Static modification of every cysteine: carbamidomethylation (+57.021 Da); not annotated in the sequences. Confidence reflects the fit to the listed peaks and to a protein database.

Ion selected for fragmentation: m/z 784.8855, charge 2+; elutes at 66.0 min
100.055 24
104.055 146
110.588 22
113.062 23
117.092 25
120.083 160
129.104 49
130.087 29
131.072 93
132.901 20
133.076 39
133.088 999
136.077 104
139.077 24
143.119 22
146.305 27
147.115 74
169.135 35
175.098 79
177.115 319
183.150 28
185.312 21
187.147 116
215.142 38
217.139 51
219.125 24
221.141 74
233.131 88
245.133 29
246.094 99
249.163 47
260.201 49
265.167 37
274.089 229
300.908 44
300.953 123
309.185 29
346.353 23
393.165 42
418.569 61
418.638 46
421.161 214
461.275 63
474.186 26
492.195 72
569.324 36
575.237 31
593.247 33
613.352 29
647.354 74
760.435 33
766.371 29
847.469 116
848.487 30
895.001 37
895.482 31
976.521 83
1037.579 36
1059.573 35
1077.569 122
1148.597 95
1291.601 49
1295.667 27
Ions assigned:
  147.12 y(1)
  260.20 y(2)
  461.28 y(4)
  647.35 y(5)
  760.44 y(6)
  847.47 y(7)
  976.52 y(8)
  1077.57 y(9)
  1148.60 y(10)
  1295.67 y(11)
  274.09 b(2)
  421.16 b(3)
  492.20 b(4)
  593.25 b(5)
  129.10 y(1)-H2O
  130.09 y(1)-NH3
  1059.57 y(9)-H2O
  474.19 b(4)-H2O
  575.24 b(5)-H2O
  246.09 a(2)
  393.17 a(3)
  104.06 imm(M)
  120.08 imm(F)
Suggested sequence: (fo)-NMFATESIWNSIK
Conf.: 90%
Calculated mass: 1567.7341 Da
Precursor mass error: +14.2 ppm
Explained intensity: 39%
Backbone bonds with an ion: 10 of 12
Precursor neutral mass: 1567.756 Da

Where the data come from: Sample conditions: material: bacterial cells; medium: meat simulation medium; time: exponential growth phase. Protease: trypsin. For these measurements the instrument was Q Exactive HF-X and fragmentation was done by HCD.